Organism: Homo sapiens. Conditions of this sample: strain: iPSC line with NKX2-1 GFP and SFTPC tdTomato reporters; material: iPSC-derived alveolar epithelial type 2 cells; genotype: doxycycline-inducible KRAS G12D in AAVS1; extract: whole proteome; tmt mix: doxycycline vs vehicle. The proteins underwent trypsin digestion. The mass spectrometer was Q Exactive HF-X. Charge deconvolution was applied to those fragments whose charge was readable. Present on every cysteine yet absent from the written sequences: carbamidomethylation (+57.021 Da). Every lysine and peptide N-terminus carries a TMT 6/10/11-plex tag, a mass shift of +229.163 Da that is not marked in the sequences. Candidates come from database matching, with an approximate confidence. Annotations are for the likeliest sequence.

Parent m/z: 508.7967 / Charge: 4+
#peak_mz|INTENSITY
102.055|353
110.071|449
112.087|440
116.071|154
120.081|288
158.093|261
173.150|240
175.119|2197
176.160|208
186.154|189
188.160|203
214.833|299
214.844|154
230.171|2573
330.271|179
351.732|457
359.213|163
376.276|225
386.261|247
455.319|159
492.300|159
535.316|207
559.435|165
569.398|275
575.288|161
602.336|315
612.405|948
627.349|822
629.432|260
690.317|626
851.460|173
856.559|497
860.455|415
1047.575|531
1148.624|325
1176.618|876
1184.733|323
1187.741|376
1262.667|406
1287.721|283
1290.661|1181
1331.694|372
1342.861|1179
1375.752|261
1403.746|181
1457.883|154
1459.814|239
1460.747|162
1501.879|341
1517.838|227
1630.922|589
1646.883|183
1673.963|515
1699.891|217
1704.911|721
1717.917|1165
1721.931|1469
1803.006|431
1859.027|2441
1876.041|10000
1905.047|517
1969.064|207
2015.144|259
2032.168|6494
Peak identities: 175.119 -> y1 | 629.432 -> y3 | 856.559 -> y5 | 1342.861 -> y7 | 1457.883 -> y8 | 1673.963 -> y10 | 359.213 -> b1 | 575.288 -> b3 | 690.317 -> b4 | 1047.575 -> b5 | 1176.618 -> b6 | 1290.661 -> b7 | 1403.746 -> b8 | 158.093 -> y1-NH3 | 612.405 -> y3-NH3 | 1148.624 -> a6 | 1262.667 -> a7 | 1375.752 -> a8 | 2032.168 -> parent | 602.336 -> internal EDK | 102.055 -> immonium E | 112.087 -> immonium R-NH3 | 230.171 -> cleaved tag
Sequence: ESEDKENLPKR (0.99)
Modifications: only the fixed ones
Monoisotopic mass: 2031.1569 Da
Error: +0.4 ppm
Explained intensity: 44%
Bond coverage: 8 of 10
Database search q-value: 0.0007
From protein: Serine/threonine-protein phosphatase 4 regulatory subunit 3B (PPP4R3B, Q5MIZ7)
Precursor neutral mass: 2031.158 Da
Order taken from the database: S2-E3, P9-K10